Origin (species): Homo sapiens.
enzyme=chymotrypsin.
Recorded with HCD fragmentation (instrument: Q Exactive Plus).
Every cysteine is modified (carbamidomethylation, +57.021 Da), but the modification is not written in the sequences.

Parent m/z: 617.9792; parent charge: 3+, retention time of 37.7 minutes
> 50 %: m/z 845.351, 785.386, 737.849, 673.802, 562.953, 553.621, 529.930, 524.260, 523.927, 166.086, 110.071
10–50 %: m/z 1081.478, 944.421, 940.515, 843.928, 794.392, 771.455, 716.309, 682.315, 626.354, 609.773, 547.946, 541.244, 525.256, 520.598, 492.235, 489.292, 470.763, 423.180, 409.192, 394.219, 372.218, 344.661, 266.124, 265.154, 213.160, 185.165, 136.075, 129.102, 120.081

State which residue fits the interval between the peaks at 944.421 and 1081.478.
A gap of 137.057 fits histidine (H), residue mass 137.059.

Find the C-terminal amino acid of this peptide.
F = phenylalanine.

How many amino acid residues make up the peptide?
15 amino acid residues.

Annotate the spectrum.
y(1)	166.09
y(2)	265.15
y(6)	771.46
b(3)	409.19
b(6)	716.31
b(7)	845.35
b(7)++	423.18
b(8)	944.42
b(9)	1081.48
b(9)++	541.24
b(10)++	609.77
b(11)++	673.80
b(12)++	737.85
b(13)++	794.39
b(14)++	843.93
b(13)-H2O++	785.39
internal LV-CO	185.17
internal LV	213.16
internal HQ	266.12
internal HQK	394.22
immonium H	110.07
immonium F	120.08
immonium Y	136.08

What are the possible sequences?
  RHDSGYEVHHQKLVF, probability 0.99

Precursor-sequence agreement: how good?
The error is -1.0 ppm, given a calculated m/z of 617.9798.

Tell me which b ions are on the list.
b3, b6, b7, b8, b9, b10, b11, b12, b13 and b14.

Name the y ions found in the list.
y1, y2 and y6.